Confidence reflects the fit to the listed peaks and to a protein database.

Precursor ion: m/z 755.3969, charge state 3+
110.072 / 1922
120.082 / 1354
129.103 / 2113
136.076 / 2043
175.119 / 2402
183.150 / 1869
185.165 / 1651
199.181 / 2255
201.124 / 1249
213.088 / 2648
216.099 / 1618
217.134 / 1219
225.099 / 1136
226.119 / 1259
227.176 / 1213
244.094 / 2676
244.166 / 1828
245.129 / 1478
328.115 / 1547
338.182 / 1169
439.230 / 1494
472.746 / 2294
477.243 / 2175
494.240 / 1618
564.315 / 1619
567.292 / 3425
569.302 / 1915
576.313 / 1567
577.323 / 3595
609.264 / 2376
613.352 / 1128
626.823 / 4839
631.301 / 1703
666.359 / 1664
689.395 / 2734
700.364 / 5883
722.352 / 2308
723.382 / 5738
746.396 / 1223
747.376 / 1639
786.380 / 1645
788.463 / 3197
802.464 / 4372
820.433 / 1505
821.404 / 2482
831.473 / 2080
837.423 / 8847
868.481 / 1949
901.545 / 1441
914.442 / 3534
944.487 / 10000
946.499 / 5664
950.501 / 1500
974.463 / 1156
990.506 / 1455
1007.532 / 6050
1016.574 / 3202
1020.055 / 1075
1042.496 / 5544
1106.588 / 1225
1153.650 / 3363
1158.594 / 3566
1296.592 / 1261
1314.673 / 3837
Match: LAIEHPAVDPDVGINGVQTYR (confidence 98%)
Modified residues: none
Formula: C100H158N28O32
Calculated monoisotopic mass: 2263.1597 Da
Mass error: +4.0 ppm
Matched intensity: 35%
Bond coverage: 13 of 20
Protein's organism: Homo sapiens
Observed mass: 2263.169 Da
Residues whose order the peaks leave open: L1-H5, P6-V8, P10-D11
Identified fragments: imm(H) = 110.07, imm(Y) = 136.08, y1 = 175.12, int DPD = 328.12, y2 = 338.18, y3 = 439.23, b5 = 564.32, y4 = 567.29, y5 = 666.36, y6 = 723.38, b8 = 831.47, y7 = 837.42, b9 = 946.50, y8 = 950.50, y9-NH3 = 990.51, y9 = 1007.53, y10 = 1106.59, b11 = 1158.59, b13 = 1314.67

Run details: The sample originates from Homo sapiens. Proteins were subjected to digestion with trypsin. The technique used to fragment the peptides was HCD.